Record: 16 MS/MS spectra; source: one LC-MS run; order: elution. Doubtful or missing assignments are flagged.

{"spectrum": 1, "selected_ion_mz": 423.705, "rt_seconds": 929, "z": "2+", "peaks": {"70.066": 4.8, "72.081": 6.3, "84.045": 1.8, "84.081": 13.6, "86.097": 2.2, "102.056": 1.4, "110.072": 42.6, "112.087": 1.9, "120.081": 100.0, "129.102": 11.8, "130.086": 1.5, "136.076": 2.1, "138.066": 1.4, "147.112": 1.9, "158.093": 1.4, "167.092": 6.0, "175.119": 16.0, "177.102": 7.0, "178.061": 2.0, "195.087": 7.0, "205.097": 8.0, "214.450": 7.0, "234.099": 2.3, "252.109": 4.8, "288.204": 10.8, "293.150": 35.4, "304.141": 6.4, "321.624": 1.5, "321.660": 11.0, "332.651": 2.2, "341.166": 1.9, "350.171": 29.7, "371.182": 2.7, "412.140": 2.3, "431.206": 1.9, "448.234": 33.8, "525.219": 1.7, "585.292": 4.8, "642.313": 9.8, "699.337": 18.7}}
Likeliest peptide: FGGHC(cam)IR
Reliability: 99%
Not ruled out: none
Share of listed intensity explained: 83%
Cleavages seen: 6 of 6
Fragment ions: 175.119 is y1, 288.204 is y2, 448.234 is y3, 585.292 is y4, 293.150 is y4 2+, 642.313 is y5, 321.660 is y5 2+, 699.337 is y6, 350.171 is y6 2+, 205.097 is b2, 158.093 is y1-NH3, 431.206 is y3-NH3, 177.102 is a2, 167.092 is int. GH-CO, 195.087 is int. GH, 252.109 is int. GGH, 412.140 is int. GGHC(cam), 86.097 is Imm-L/I, 110.072 is Imm-H, 112.087 is Imm-R-NH3, 120.081 is Imm-F

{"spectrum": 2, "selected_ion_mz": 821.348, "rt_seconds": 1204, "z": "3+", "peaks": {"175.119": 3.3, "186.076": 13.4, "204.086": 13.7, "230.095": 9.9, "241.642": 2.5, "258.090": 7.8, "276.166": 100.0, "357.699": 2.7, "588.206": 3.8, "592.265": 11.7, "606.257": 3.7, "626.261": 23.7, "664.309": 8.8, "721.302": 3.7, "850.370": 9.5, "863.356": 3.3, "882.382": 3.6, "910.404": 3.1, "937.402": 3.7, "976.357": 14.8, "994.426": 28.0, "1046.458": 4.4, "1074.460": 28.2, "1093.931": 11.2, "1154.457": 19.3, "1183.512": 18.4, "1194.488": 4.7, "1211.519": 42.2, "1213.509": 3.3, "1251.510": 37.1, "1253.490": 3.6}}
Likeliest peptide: VSDTGC(cam)RSPNHPC(cam)GSGEC(cam)IDTR
Reliability: 90%
Not ruled out: none
Share of listed intensity explained: 78%
Cleavages seen: 10 of 21
Source protein: Ig-like domain-containing protein (DPMN_161656, A0A9D4EQ48)
Fragment ions: 175.119 is y1, 276.166 is y2, 664.309 is y5, 850.370 is y7, 937.402 is y8, 994.426 is y9, 1154.457 is y10, 1251.510 is y11, 626.261 is y11 2+, 863.356 is b8, 1074.460 is b10, 1211.519 is b11, 606.257 is b11 2+, 1093.931 is b20 2+, 1194.488 is b11-NH3, 230.095 is int. PC(cam)-CO, 258.090 is int. PC(cam), 588.206 is int. PC(cam)GSGE

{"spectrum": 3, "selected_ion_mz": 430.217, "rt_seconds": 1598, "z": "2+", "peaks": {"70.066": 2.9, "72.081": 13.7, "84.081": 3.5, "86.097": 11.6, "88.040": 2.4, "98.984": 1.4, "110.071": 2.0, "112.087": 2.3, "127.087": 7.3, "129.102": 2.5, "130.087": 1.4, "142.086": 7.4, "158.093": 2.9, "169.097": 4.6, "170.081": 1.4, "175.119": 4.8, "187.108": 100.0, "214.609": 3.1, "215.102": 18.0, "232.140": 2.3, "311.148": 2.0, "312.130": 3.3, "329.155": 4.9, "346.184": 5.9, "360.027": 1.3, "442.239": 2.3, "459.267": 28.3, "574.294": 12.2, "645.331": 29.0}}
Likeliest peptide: DVAAAEAGR
Reliability: 95%
Not ruled out: none
Share of listed intensity explained: 66%
Cleavages seen: 4 of 8
Fragment ions: 175.119 is y1, 232.140 is y2, 574.294 is y6, 645.331 is y7, 215.102 is b2, 158.093 is y1-NH3, 88.040 is a1, 187.108 is a2, 72.081 is Imm-V, 112.087 is Imm-R-NH3

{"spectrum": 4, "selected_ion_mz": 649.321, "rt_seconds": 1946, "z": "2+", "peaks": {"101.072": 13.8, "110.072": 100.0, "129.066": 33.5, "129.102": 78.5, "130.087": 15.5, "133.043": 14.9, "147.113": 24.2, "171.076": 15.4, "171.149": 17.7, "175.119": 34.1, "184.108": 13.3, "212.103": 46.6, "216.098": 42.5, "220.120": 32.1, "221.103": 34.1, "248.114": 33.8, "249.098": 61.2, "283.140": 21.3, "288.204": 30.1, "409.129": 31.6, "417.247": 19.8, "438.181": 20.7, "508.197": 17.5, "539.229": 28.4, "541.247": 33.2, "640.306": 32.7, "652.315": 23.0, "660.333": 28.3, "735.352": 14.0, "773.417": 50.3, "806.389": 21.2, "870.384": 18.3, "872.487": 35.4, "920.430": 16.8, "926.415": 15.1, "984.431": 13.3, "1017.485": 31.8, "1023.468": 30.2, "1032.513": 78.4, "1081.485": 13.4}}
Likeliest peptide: QHC(cam)VIQDELR
Reliability: 99%
Not ruled out: none
Share of listed intensity explained: 44%
Cleavages seen: 7 of 9
Fragment ions: 175.119 is y1, 288.204 is y2, 417.247 is y3, 660.333 is y5, 773.417 is y6, 872.487 is y7, 1032.513 is y8, 248.114 is b2-H2O, 249.098 is b2-NH3, 409.129 is b3-NH3, 508.197 is b4-NH3, 101.072 is a1, 110.072 is Imm-H, 133.043 is Imm-C(cam)
Probably mixed in: TNPNAM(ox)LTC(cam)MK [z=2] - 147.113 is y1, 216.098 is b2, 539.229 is y4, 652.315 is y5, 984.431 is y8, 1081.485 is y9

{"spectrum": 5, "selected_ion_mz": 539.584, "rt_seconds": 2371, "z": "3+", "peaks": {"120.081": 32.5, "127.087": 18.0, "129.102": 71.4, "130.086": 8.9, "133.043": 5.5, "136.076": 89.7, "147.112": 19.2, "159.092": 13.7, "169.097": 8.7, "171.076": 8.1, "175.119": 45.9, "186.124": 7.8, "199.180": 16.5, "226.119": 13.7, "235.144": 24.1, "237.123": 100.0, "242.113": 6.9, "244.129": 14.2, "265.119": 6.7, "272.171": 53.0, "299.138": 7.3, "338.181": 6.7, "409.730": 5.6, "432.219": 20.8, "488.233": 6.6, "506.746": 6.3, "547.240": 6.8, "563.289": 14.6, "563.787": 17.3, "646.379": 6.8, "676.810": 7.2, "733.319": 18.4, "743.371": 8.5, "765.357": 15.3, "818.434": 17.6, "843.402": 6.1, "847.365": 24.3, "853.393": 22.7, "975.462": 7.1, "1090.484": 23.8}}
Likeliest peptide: TYYVDKNWDQER
Reliability: 99%
Not ruled out: none
Share of listed intensity explained: 47%
Cleavages seen: 8 of 11
Source protein: Beta-glucuronidase (DPMN_007002, A0A9D4MWH5)
Fragment ions: 175.119 is y1, 432.219 is y3, 547.240 is y4, 733.319 is y5, 847.365 is y6, 975.462 is y7, 488.233 is y7 2+, 1090.484 is y8, 676.810 is y10 2+, 265.119 is b2, 237.123 is a2, 244.129 is int. DK, 136.076 is Imm-Y, 159.092 is Imm-W

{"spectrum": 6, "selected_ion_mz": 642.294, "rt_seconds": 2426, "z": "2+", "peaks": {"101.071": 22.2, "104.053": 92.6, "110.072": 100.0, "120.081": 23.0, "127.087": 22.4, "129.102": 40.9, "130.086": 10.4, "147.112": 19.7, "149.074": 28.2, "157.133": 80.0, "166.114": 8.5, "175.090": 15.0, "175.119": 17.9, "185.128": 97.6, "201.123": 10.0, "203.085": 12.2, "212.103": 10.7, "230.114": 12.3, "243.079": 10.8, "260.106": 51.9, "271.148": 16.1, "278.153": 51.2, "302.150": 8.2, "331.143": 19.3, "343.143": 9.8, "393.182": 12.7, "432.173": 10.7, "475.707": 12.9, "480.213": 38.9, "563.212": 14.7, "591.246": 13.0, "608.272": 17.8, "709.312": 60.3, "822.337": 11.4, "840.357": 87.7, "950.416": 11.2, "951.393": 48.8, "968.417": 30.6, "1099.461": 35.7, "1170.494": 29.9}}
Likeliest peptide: IAMQMTQSDMK
Reliability: 99%
Not ruled out: none
Share of listed intensity explained: 77%
Cleavages seen: 10 of 10
Source protein: Uncharacterized protein (DPMN_032664, A0A9D4M2A8)
Fragment ions: 147.112 is y1, 278.153 is y2, 393.182 is y3, 480.213 is y4, 608.272 is y5, 709.312 is y6, 840.357 is y7, 968.417 is y8, 1099.461 is y9, 1170.494 is y10, 185.128 is b2, 129.102 is y1-H2O, 130.086 is y1-NH3, 591.246 is y5-NH3, 950.416 is y8-H2O, 951.393 is y8-NH3, 475.707 is y8-H2O 2+, 157.133 is a2, 175.090 is int. AM-CO, 203.085 is int. AM, 212.103 is int. TQ-H2O, 230.114 is int. TQ, 260.106 is int. MQ, 331.143 is int. AMQ, 432.173 is int. TQSD, 101.071 is Imm-Q, 104.053 is Imm-M

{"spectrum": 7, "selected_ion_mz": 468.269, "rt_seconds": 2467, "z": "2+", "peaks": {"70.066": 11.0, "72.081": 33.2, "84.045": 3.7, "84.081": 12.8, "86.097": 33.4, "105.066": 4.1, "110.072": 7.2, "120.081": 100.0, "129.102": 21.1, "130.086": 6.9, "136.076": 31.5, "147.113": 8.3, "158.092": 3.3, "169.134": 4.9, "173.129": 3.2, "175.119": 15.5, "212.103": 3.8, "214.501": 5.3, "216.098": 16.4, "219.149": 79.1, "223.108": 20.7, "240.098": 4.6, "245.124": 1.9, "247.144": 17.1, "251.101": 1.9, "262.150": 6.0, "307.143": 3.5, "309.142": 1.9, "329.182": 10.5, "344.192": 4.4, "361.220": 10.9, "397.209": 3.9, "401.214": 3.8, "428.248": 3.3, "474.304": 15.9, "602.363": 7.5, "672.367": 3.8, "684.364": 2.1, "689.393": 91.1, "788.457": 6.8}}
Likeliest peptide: FVSQLVSR
Reliability: 99%
Not ruled out: none
Share of listed intensity explained: 74%
Cleavages seen: 7 of 7
Source protein: SUEL-type lectin domain-containing protein (DPMN_096339, A0A9D4L9P8)
Fragment ions: 175.119 is y1, 262.150 is y2, 361.220 is y3, 474.304 is y4, 602.363 is y5, 689.393 is y6, 788.457 is y7, 247.144 is b2, 158.092 is y1-NH3, 245.124 is y2-NH3, 344.192 is y3-NH3, 672.367 is y6-NH3, 219.149 is a2, 216.098 is int. SQ, 329.182 is int. SQL, 428.248 is int. VSQL, 72.081 is Imm-V, 84.045 is Imm-Q-NH3, 86.097 is Imm-L/I, 120.081 is Imm-F

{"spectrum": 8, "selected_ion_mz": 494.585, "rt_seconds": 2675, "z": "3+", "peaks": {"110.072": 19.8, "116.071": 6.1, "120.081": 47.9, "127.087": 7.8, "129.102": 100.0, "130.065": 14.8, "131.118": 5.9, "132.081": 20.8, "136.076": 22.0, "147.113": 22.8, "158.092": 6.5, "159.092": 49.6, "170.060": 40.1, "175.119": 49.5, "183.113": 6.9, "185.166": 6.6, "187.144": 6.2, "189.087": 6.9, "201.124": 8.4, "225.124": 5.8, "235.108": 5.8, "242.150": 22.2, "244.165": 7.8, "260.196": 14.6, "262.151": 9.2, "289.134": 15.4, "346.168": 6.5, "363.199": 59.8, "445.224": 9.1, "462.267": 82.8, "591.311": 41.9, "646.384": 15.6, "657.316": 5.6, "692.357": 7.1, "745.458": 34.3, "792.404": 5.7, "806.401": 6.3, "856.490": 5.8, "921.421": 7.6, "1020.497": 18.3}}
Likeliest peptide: WFKVDNTEVTSR
Reliability: 99%
Not ruled out: none
Share of listed intensity explained: 49%
Cleavages seen: 8 of 11
Fragment ions: 175.119 is y1, 262.151 is y2, 363.199 is y3, 462.267 is y4, 591.311 is y5, 692.357 is y6, 806.401 is y7, 921.421 is y8, 158.092 is y1-NH3, 346.168 is y3-NH3, 445.224 is b3-NH3, 183.113 is int. VT-H2O, 189.087 is int. TS, 201.124 is int. VT, 120.081 is Imm-F, 159.092 is Imm-W

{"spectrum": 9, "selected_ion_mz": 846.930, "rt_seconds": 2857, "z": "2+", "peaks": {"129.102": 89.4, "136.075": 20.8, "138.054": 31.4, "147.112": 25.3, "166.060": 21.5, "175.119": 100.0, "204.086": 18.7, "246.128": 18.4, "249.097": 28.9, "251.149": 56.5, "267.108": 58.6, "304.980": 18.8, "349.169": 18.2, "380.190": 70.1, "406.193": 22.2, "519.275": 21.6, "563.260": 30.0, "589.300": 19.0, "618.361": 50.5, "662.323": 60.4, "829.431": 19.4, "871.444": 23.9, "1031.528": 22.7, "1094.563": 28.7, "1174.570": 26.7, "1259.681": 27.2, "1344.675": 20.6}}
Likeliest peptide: GGRYEVPSTLNLGSDK
Reliability: 90%
Not ruled out: none
Share of listed intensity explained: 40%
Cleavages seen: 6 of 15
Source protein: Maltase (DPMN_083432, A0A9D3Y8W0)
Fragment ions: 147.112 is y1, 349.169 is y3, 406.193 is y4, 519.275 is y5, 1031.528 is y10, 563.260 is b5, 662.323 is b6, 1174.570 is b11, 1344.675 is b13, 129.102 is y1-H2O, 829.431 is y8-H2O, 136.075 is Imm-Y

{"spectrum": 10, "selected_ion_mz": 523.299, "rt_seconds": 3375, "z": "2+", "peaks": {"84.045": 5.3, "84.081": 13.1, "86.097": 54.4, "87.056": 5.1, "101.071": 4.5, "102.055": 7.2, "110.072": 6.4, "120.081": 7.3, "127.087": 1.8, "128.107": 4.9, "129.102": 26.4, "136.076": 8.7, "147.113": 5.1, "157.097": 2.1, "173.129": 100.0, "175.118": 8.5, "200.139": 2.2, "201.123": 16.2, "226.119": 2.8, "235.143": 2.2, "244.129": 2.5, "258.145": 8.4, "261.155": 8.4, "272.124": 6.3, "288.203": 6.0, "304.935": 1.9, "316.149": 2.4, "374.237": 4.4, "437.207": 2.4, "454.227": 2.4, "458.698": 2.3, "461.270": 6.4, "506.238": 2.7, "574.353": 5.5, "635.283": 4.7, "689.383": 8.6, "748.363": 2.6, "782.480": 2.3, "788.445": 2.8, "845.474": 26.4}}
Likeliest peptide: SIGVDLSLNK
Reliability: 99%
Not ruled out: none
Share of listed intensity explained: 78%
Cleavages seen: 8 of 9
Source protein: Vitellogenin domain-containing protein (DPMN_085284, A0A9D3YGL5)
Fragment ions: 147.113 is y1, 261.155 is y2, 374.237 is y3, 461.270 is y4, 574.353 is y5, 689.383 is y6, 788.445 is y7, 845.474 is y8, 201.123 is b2, 258.145 is b3, 129.102 is y1-H2O, 244.129 is y2-NH3, 454.227 is b5-H2O, 173.129 is a2, 157.097 is int. GV, 272.124 is int. GVD, 316.149 is int. DLS, 84.081 is Imm-K-NH3, 86.097 is Imm-L/I, 87.056 is Imm-N

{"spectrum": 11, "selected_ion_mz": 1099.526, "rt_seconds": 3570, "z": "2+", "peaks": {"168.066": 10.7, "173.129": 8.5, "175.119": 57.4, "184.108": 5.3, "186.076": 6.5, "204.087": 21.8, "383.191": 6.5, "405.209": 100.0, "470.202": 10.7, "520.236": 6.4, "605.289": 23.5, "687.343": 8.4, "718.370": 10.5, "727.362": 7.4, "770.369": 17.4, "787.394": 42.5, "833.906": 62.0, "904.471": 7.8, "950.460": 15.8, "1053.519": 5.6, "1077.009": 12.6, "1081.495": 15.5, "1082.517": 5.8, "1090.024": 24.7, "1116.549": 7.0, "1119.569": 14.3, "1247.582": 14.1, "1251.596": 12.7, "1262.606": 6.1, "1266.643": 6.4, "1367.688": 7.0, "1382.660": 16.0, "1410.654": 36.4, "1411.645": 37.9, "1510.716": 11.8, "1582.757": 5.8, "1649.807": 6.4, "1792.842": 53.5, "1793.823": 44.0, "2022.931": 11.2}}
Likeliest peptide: QMLDQTNTFSQSVISEQNK
Reliability: 45%
Not ruled out: QMIDQTNTFSQSVISEQNK (prob. 45%)
These differ only by I and L, which have the same mass.
Fragment ions (best match): 605.289 is y5, 718.370 is y6, 904.471 is y8, 1119.569 is y10, 1266.643 is y11, 1367.688 is y12, 1582.757 is y14, 470.202 is b4-H2O
Probably mixed in: SIQSDRVC(cam)GLMYPGLDTER [z=2] - 175.119 is y1, 405.209 is y3, 520.236 is y4, 687.343 is b6, 787.394 is y7, 950.460 is y8, 1081.495 is y9, 1116.549 is b10, 1247.582 is b11, 1251.596 is y11, 1410.654 is b12, 1792.842 is b16, 2022.931 is b18

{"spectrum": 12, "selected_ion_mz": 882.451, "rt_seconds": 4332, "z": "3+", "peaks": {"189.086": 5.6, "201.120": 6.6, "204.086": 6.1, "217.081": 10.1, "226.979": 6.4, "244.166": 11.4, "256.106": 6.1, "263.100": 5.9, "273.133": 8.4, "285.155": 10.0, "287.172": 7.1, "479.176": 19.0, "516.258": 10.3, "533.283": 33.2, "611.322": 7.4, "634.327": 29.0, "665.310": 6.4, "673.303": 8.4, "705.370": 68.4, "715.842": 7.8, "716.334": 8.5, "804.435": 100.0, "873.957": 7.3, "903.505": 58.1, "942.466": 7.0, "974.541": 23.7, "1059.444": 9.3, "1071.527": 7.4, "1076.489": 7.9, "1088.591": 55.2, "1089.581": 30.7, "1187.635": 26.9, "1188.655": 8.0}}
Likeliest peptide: TDFDLTHNDKASIVNAVVATPFNR
Reliability: 99%
Not ruled out: none
Share of listed intensity explained: 73%
Cleavages seen: 11 of 23
Source protein: VWFD domain-containing protein (DPMN_105036, A0A9D4H8U5)
Fragment ions: 533.283 is y4, 634.327 is y5, 705.370 is y6, 804.435 is y7, 903.505 is y8, 974.541 is y9, 1088.591 is y10, 217.081 is b2, 479.176 is b4, 1059.444 is b9, 673.303 is b12 2+, 516.258 is y4-NH3, 189.086 is a2, 263.100 is int. DF, 285.155 is int. VNA, 287.172 is int. KAS

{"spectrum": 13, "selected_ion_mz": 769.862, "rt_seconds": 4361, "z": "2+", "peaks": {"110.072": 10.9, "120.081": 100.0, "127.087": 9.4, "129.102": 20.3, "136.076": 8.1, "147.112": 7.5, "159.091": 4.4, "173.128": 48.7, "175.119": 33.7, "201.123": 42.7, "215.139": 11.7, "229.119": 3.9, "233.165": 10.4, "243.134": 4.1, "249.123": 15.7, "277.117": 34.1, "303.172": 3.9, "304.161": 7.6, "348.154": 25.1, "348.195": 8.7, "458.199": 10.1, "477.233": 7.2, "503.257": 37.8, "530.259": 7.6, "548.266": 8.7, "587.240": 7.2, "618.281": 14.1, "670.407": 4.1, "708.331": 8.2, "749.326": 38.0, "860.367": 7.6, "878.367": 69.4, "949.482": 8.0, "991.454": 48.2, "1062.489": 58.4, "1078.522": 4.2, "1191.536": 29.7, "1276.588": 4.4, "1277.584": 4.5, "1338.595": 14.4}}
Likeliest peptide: SLFEAIEMDQAER
Reliability: 99%
Not ruled out: none
Share of listed intensity explained: 84%
Cleavages seen: 10 of 12
Source protein: 4-hydroxyphenylpyruvate dioxygenase (DPMN_100231, A0A9D4LGE7)
Fragment ions: 175.119 is y1, 304.161 is y2, 503.257 is y4, 618.281 is y5, 749.326 is y6, 878.367 is y7, 991.454 is y8, 1062.489 is y9, 1191.536 is y10, 1338.595 is y11, 201.123 is b2, 348.195 is b3, 477.233 is b4, 548.266 is b5, 860.367 is y7-H2O, 530.259 is b5-H2O, 173.128 is a2, 215.139 is int. IE-CO, 243.134 is int. IE, 249.123 is int. FE-CO, 277.117 is int. FE, 348.154 is int. FEA, 120.081 is Imm-F

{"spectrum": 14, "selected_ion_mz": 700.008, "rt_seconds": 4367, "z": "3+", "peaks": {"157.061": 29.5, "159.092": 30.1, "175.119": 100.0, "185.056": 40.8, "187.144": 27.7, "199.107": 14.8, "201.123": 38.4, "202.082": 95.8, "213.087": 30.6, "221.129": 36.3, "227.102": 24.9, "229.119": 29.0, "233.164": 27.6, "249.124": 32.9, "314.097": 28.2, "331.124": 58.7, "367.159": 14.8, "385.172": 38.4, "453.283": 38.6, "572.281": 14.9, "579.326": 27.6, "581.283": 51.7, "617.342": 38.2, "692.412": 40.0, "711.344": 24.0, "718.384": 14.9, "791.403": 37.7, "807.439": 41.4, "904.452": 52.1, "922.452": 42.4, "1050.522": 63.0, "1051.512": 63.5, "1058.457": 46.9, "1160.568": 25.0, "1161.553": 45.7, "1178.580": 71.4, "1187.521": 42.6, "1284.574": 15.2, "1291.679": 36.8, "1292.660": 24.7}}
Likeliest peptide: SNEVETFIQQDDLFKER
Reliability: 99%
Not ruled out: none
Share of listed intensity explained: 61%
Cleavages seen: 10 of 16
Fragment ions: 175.119 is y1, 579.326 is y4, 692.412 is y5, 807.439 is y6, 922.452 is y7, 1050.522 is y8, 1178.580 is y9, 1291.679 is y10, 202.082 is b2, 331.124 is b3, 904.452 is y7-H2O, 1160.568 is y9-H2O, 1161.553 is y9-NH3, 581.283 is y9-NH3 2+, 185.056 is b2-NH3, 314.097 is b3-NH3, 201.123 is int. EV-CO, 221.129 is int. TF-CO, 229.119 is int. EV, 249.124 is int. TF

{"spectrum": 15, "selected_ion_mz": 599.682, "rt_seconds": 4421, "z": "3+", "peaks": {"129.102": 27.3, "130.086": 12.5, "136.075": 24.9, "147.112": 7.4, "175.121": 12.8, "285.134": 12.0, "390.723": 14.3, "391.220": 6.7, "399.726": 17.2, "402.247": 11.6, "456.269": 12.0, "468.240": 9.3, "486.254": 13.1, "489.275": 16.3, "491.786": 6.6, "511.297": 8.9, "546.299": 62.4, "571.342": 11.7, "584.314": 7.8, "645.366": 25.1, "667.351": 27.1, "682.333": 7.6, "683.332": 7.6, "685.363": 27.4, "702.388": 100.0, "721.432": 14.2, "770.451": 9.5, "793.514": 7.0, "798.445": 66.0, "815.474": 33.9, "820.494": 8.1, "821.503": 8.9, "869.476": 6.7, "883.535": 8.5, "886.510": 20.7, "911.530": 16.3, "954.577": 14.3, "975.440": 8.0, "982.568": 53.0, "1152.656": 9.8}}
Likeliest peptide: ARDAGITLLAIGVGSGIGR
Reliability: 99%
Not ruled out: none
Share of listed intensity explained: 74%
Cleavages seen: 11 of 18
Source protein: Uncharacterized protein (DPMN_176532, A0A9D4E9N2)
Fragment ions: 175.121 is y1, 402.247 is y4, 489.275 is y5, 546.299 is y6, 645.366 is y7, 702.388 is y8, 815.474 is y9, 886.510 is y10, 584.314 is b6, 685.363 is b7, 798.445 is b8, 399.726 is b8 2+, 911.530 is b9, 456.269 is b9 2+, 982.568 is b10, 491.786 is b10 2+, 869.476 is y10-NH3, 667.351 is b7-H2O, 390.723 is b8-H2O 2+, 770.451 is a8, 883.535 is a9, 954.577 is a10

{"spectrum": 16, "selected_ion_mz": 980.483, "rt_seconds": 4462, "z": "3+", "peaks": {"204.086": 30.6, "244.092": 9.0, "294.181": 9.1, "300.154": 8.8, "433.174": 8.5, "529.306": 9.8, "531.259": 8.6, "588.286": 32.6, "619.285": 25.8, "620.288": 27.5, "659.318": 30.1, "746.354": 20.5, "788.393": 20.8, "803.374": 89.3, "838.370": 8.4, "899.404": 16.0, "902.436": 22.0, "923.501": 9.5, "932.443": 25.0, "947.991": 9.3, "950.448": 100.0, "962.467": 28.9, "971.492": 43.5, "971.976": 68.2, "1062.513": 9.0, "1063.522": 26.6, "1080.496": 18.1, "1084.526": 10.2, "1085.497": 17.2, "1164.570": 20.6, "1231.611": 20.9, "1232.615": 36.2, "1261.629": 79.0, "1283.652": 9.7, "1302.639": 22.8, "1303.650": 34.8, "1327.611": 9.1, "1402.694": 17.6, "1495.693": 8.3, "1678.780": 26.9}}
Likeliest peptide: GEGELLGGKPYGDLYEPTLFGSAGGGAGGGR
Reliability: 90%
Not ruled out: none
Share of listed intensity explained: 47%
Cleavages seen: 10 of 30
Source protein: F5/8 type C domain-containing protein (DPMN_003957, A0A9D4MPW6)
Fragment ions: 531.259 is y7, 588.286 is y8, 659.318 is y9, 746.354 is y10, 803.374 is y11, 950.448 is y12, 1063.522 is y13, 1164.570 is y14, 1261.629 is y15, 244.092 is b3, 1678.780 is b16, 932.443 is y12-H2O, 1084.526 is b11-NH3, 300.154 is int. GEL

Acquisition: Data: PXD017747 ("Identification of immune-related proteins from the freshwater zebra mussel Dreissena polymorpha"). organism=Dreissena polymorpha. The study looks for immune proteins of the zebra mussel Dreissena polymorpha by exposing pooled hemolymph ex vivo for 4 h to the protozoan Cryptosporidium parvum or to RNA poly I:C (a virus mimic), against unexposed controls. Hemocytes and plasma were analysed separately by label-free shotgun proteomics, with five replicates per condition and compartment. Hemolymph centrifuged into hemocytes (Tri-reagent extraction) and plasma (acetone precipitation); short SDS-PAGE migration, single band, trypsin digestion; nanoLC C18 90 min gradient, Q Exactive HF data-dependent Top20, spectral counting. The protein sample was treated with trypsin for digestion. Instrument for these spectra: Q Exactive HF.